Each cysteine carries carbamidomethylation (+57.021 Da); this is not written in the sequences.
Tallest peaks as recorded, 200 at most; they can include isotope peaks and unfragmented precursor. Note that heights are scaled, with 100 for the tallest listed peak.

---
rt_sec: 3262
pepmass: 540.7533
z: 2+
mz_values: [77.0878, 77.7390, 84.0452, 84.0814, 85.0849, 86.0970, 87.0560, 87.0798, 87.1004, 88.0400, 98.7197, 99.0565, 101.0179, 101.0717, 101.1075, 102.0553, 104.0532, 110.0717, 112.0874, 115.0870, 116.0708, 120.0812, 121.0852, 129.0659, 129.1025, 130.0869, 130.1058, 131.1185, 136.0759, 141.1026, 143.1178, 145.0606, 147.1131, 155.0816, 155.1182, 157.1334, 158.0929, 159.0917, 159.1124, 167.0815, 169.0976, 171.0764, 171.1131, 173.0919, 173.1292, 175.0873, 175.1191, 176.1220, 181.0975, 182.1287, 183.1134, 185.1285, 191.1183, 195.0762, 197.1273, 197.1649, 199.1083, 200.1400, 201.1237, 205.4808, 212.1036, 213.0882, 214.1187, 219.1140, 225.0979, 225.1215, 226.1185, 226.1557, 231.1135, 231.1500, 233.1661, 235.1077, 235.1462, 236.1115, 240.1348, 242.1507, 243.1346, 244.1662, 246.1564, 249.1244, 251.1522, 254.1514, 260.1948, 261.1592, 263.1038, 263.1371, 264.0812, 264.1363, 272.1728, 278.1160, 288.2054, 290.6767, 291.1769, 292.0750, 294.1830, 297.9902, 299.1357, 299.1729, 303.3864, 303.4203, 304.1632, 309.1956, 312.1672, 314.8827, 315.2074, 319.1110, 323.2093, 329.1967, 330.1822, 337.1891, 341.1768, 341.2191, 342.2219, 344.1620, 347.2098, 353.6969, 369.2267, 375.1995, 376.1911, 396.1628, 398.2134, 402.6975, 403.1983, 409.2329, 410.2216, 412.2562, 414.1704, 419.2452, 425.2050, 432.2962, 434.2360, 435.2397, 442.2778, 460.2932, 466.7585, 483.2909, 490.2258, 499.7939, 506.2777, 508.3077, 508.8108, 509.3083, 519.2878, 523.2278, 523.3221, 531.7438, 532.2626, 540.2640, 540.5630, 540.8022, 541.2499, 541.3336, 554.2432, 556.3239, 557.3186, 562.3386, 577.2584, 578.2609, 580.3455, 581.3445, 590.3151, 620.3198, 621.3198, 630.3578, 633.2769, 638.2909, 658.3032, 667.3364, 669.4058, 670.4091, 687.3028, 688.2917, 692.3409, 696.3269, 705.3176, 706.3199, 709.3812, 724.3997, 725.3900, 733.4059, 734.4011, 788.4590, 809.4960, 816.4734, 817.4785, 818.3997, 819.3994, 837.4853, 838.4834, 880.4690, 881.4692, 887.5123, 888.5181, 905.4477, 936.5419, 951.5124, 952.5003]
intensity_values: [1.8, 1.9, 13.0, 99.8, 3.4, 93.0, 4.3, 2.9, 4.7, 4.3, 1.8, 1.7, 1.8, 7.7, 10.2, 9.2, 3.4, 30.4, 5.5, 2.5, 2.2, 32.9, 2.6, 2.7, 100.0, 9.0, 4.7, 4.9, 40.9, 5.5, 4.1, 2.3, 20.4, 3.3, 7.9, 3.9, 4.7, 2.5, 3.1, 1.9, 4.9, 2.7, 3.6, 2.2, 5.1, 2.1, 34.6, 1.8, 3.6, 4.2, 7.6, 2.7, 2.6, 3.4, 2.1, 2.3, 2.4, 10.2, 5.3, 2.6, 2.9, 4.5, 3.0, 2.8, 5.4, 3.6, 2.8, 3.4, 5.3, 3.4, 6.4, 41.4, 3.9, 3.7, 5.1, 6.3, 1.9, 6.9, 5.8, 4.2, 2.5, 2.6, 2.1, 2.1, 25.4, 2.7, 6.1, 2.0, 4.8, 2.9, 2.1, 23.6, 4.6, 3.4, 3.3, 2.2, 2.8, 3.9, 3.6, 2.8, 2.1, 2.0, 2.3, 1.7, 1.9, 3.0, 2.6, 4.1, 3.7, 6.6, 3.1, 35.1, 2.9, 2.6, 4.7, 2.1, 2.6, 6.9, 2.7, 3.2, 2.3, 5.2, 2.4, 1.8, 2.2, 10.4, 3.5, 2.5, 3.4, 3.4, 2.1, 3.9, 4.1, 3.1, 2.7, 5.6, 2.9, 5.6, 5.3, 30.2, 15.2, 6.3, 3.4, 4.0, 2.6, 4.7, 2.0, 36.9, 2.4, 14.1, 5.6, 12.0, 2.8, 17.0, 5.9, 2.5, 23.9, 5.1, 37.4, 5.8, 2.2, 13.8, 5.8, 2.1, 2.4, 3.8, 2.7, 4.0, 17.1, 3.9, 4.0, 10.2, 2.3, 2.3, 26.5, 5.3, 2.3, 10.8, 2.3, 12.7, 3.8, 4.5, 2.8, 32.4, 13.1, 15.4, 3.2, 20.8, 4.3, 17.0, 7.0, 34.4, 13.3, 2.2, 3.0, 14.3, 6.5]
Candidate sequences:
1. DFLQSDEAR [0.99]
Mods: none
Chemical formula: C45H69N13O18
Theoretical neutral mass: 1079.4884 Da
Precursor mass error: +3.4 ppm
Bonds covered: 7 of 8
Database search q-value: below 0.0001
Source protein: E3 ubiquitin-protein ligase ZNF598 (ZNF598, Q86UK7)
Residues: 766-774
Residues whose order the peaks leave open: D1-F2
Assigned peaks:
* 175.1191 = y_1
* 246.1564 = y_2
* 375.1995 = y_3
* 490.2258 = y_4
* 577.2584 = y_5
* 705.3176 = y_6
* 818.3997 = y_7
* 263.1038 = b_2
* 376.1911 = b_3
* 158.0929 = y_1-NH3
* 687.3028 = y_6-H2O
* 688.2917 = b_6-H2O
* 88.0400 = a_1
* 235.1077 = a_2
* 531.7438 = p-H2O^2
* 84.0452 = imm. E-H2O
* 86.0970 = imm. L/I
* 101.0717 = imm. Q
* 102.0553 = imm. E
* 112.0874 = imm. R-NH3
* 120.0812 = imm. F
* 87.1004 = imm. L/I+i
* 121.0852 = imm. F+i
* 176.1220 = y_1+i
* 236.1115 = a_2+i
* 578.2609 = y_5+i
* 706.3199 = y_6+i
* 819.3994 = y_7+i

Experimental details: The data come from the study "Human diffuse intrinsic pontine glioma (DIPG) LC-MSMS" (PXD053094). The sample is from Homo sapiens. Conditions of this sample: material: anti-Flag immunoprecipitate from whole-cell lysate; extract: Flag affinity pull-down, SDS-PAGE gel bands. Proteins were cut into peptides with trypsin. Spectra were recorded on Q Exactive HF using HCD fragmentation.